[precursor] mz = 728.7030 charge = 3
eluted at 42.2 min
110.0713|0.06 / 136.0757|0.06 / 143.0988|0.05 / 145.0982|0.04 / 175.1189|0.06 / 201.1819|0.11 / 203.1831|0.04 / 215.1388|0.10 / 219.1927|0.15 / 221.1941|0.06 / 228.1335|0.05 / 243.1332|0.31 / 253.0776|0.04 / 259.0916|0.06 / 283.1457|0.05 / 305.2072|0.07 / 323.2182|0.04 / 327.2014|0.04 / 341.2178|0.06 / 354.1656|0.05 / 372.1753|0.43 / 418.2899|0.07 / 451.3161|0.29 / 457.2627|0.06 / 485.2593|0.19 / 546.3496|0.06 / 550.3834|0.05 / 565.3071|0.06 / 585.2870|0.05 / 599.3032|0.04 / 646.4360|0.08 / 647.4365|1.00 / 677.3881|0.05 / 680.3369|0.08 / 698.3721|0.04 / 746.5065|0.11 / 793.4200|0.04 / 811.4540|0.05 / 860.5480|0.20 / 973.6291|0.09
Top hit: [iTRAQ8plex]-LQMAQSDANQIN[Deamidated]NLYR - very weak
Fragment assignments:
110.0713|0.06 [none] / 136.0757|0.06 [immonium Y] / 143.0988|0.05 [none] / 145.0982|0.04 [none] / 175.1189|0.06 [y1+] / 201.1819|0.11 [none] / 203.1831|0.04 [none] / 215.1388|0.10 [none] / 219.1927|0.15 [none] / 221.1941|0.06 [none] / 228.1335|0.05 [none] / 243.1332|0.31 [none] / 253.0776|0.04 [none] / 259.0916|0.06 [none] / 283.1457|0.05 [none] / 305.2072|0.07 [none] / 323.2182|0.04 [none] / 327.2014|0.04 [none] / 341.2178|0.06 [none] / 354.1656|0.05 [none] / 372.1753|0.43 [none] / 418.2899|0.07 [b1+] / 451.3161|0.29 [none] / 457.2627|0.06 [none] / 485.2593|0.19 [none] / 546.3496|0.06 [b2+] / 550.3834|0.05 [none] / 565.3071|0.06 [y4+] / 585.2870|0.05 [none] / 599.3032|0.04 [none] / 646.4360|0.08 [none] / 647.4365|1.00 [none] / 677.3881|0.05 [b3+] / 680.3369|0.08 [y5+] / 698.3721|0.04 [none] / 746.5065|0.11 [none] / 793.4200|0.04 [y6+] / 811.4540|0.05 [none] / 860.5480|0.20 [none] / 973.6291|0.09 [none]

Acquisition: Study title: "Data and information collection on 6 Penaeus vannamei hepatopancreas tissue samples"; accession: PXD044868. Sample source (organism): Penaeus vannamei. Conditions of this sample: material: hepatopancreas; treatment: white spot syndrome virus infection; time: 12 h post infection. Cleavage enzyme: trypsin. Acquisition instrument: Q Exactive HF.